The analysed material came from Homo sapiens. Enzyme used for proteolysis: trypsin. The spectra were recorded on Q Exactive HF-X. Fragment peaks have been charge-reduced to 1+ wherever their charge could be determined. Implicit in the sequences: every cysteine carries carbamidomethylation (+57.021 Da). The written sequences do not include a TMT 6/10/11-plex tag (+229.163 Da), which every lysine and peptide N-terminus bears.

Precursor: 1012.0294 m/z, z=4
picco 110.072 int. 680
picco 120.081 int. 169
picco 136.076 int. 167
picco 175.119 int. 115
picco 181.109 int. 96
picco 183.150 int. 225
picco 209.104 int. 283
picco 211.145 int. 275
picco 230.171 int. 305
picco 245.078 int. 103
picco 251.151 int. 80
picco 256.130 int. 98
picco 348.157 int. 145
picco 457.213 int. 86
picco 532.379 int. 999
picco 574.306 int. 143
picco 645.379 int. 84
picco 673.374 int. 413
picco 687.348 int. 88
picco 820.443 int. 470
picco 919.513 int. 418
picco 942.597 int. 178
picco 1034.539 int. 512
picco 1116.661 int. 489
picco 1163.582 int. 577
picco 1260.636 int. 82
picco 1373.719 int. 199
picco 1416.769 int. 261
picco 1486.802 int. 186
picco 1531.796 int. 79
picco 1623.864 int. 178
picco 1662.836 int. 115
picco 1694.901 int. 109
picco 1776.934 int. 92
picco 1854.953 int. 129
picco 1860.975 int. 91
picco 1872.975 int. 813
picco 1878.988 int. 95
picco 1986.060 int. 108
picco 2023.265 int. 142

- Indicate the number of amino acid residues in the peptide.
  Residues: 32.

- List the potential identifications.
  TENVFVDEPLIHATTYIPLMDNADSSPVVDKR
Posterior probability: 99%

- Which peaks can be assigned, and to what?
  110.072 (immonium H), 120.081 (immonium F), 136.076 (immonium Y), 175.119 (y(1)), 181.109 (int HA-CO), 183.150 (int PL-CO), 209.104 (int HA), 211.145 (int PL), 230.171 (cleaved tag), 245.078 (int DE), 251.151 (int IH), 457.213 (int PLMD), 532.379 (y(2)), 574.306 (b(3)), 645.379 (a(4)), 673.374 (b(4)), 820.443 (b(5)), 919.513 (b(6)), 942.597 (y(6)), 1034.539 (b(7)), 1116.661 (y(8)), 1163.582 (b(8)), 1260.636 (b(9)), 1373.719 (b(10)), 1416.769 (y(11)), 1486.802 (b(11)), 1531.796 (y(12)), 1623.864 (b(12)), 1662.836 (y(13)), 1694.901 (b(13)), 1854.953 (y(15)-H2O), 1872.975 (y(15)), 1878.988 (b(15)-H2O), 1986.060 (y(16))